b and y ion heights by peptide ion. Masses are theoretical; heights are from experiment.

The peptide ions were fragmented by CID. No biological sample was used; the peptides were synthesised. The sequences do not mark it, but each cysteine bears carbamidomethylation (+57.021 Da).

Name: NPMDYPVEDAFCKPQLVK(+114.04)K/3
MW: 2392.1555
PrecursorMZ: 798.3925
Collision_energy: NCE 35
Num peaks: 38
343.1435 52 b(3)
365.2345 10 y(5) 2+
389.2507 83 y(2)
413.7609 31 y(6) 2+
458.1704 114 b(4)
477.8084 21 y(7) 2+
488.3191 42 y(3)
557.8237 42 y(8) 2+
601.4032 31 y(4)
621.2337 135 b(5)
631.3579 52 y(9) 2+
666.8765 167 y(10) 2+
718.2865 62 b(6)
724.3900 146 y(11) 2+
729.4617 52 y(5)
784.3314 31 b(13) 2+
788.9113 437 y(12) 2+
817.3549 42 b(7)
826.5145 198 y(6)
838.4454 83 y(13) 2+
886.9718 999 y(14) 2+
896.8871 42 b(15) 2+
946.3975 21 b(8)
953.4291 31 b(16) 2+
954.6095 42 y(7)
968.5035 489 y(15) 2+
1002.9633 31 b(17) 2+
1026.0170 666 y(16) 2+
1061.4244 42 b(9)
1091.5372 229 y(17) 2+
1114.6401 31 y(8)
1124.0322 42 b(18) 2+
1132.4615 31 b(10)
1140.0636 21 y(18) 2+
1261.7085 21 y(9)
1279.5299 21 b(11)
1332.7456 10 y(10)
1439.5607 10 b(12)

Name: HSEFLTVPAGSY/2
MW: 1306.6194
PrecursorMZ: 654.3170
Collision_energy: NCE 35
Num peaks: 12
326.1347 10 y(3)
494.2245 999 y(5)
520.2640 10 b(10) 2+
563.7800 80 b(11) 2+
593.2930 80 y(6)
614.2933 50 b(5)
694.3406 30 y(7)
715.3409 80 b(6)
814.4094 879 b(7)
982.4993 20 b(9)
1039.5208 10 b(10)
1126.5527 20 b(11)

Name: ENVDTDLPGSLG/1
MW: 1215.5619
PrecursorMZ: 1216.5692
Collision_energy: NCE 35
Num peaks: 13
430.2296 619 y(5)
543.3137 150 y(6)
658.3406 30 y(7)
674.2628 30 b(6)
759.3883 50 y(8)
787.3469 749 b(7)
874.4153 40 y(9)
884.3996 40 b(8)
941.4211 50 b(9)
973.4836 40 y(10)
1028.4531 290 b(10)
1087.5266 20 y(11)
1141.5371 999 b(11)

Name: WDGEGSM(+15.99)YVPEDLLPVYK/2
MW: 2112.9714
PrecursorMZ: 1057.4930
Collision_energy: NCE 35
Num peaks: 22
488.1776 10 b(4)
506.2973 190 y(4)
619.3813 30 y(5)
732.4655 40 y(6)
779.2665 10 b(7)
847.4924 30 y(7)
906.9399 50 y(16) 2+
942.3298 30 b(8)
976.5350 10 y(8)
1041.3982 250 b(9)
1073.5878 999 y(9)
1172.6561 120 y(10)
1267.4935 10 b(11)
1335.7195 90 y(11)
1382.5205 20 b(12)
1482.7549 30 y(12)
1495.6046 20 b(13)
1569.7869 20 y(13)
1608.6886 160 b(14)
1626.8083 50 y(14)
1804.8098 20 b(16)
1967.8732 10 b(17)

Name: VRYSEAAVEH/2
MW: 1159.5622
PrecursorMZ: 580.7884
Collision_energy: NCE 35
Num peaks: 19
256.1768 10 b(2)
285.1194 130 y(2)
353.6796 10 b(6) 2+
384.1878 70 y(3)
389.1981 20 b(7) 2+
419.2401 10 b(3)
438.7323 40 b(8) 2+
455.2249 40 y(4)
503.2536 90 b(9) 2+
506.2722 20 b(4)
526.2620 100 y(5)
531.2542 40 y(9) 2+
635.3148 110 b(5)
706.3519 70 b(6)
742.3366 20 y(7)
777.3890 230 b(7)
876.4574 619 b(8)
905.4000 50 y(8)
1005.5000 999 b(9)

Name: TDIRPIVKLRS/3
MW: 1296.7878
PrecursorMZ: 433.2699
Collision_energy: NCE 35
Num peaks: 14
217.0819 133 b(2)
243.6372 67 b(4) 2+
301.7029 67 y(5) 2+
375.2350 400 y(3)
398.2398 200 b(7) 2+
406.7713 67 y(7) 2+
484.8218 200 y(8) 2+
503.3300 400 y(4)
518.8293 200 b(9) 2+
541.3638 999 y(9) 2+
598.8773 266 y(10) 2+
602.3984 133 y(5)
696.4039 200 b(6)
795.4723 133 b(7)

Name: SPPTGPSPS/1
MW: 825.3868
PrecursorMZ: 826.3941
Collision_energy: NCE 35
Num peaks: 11
290.1347 20 y(3)
383.1925 30 b(4)
387.1874 70 y(4)
440.2140 180 b(5)
444.2089 200 y(5)
537.2667 60 b(6)
545.2566 30 y(6)
624.2988 430 b(7)
642.3093 999 y(7)
721.3515 80 b(8)
739.3621 250 y(8)

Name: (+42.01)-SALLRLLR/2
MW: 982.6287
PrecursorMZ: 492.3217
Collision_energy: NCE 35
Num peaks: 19
175.1190 519 y(1)
201.0870 90 b(2)
279.1977 40 y(4) 2+
288.2030 160 y(2)
292.1818 20 b(5) 2+
314.1711 340 b(3)
335.7398 70 y(5) 2+
348.7238 20 b(6) 2+
392.2818 150 y(6) 2+
401.2871 390 y(3)
405.2658 10 b(7) 2+
427.2551 80 b(4)
427.8004 180 y(7) 2+
557.3882 50 y(4)
583.3562 280 b(5)
670.4722 90 y(5)
696.4403 300 b(6)
783.5563 20 y(6)
809.5244 999 b(7)

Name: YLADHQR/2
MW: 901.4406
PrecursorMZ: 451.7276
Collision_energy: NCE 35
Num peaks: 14
175.1190 20 y(1)
277.1547 270 b(2)
278.1353 50 y(4) 2+
303.1775 110 y(2)
313.6539 300 y(5) 2+
348.1918 60 b(3)
370.1959 230 y(6) 2+
440.2365 270 y(3)
463.2187 60 b(4)
555.2634 160 y(4)
600.2776 40 b(5)
626.3005 999 y(5)
728.3362 20 b(6)
739.3846 30 y(6)

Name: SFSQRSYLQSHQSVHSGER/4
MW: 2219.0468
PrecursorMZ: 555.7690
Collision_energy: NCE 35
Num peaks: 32
235.1077 40 b(2)
293.1406 20 y(5) 2+
346.1688 10 y(9) 3+
361.1830 20 y(3)
375.1795 10 y(10) 3+
441.2143 30 b(11) 3+
448.2150 100 y(4)
450.1983 20 b(4)
455.5604 30 y(12) 3+
485.2431 20 b(8) 2+
509.9148 20 y(13) 3+
518.7496 70 y(9) 2+
549.2723 30 b(9) 2+
562.2656 20 y(10) 2+
585.2739 50 y(5)
590.9592 20 y(15) 3+
591.6203 50 b(15) 3+
620.6310 10 b(16) 3+
626.2949 60 y(11) 2+
633.6454 50 y(16) 3+
661.3178 10 b(11) 2+
662.6561 999 y(17) 3+
682.8369 80 y(12) 2+
684.3423 40 y(6)
711.6789 40 y(18) 3+
725.3471 20 b(12) 2+
768.8631 30 b(13) 2+
771.3744 30 y(7)
818.3973 50 b(14) 2+
856.3948 40 b(7)
899.4330 30 y(8)
969.4789 20 b(8)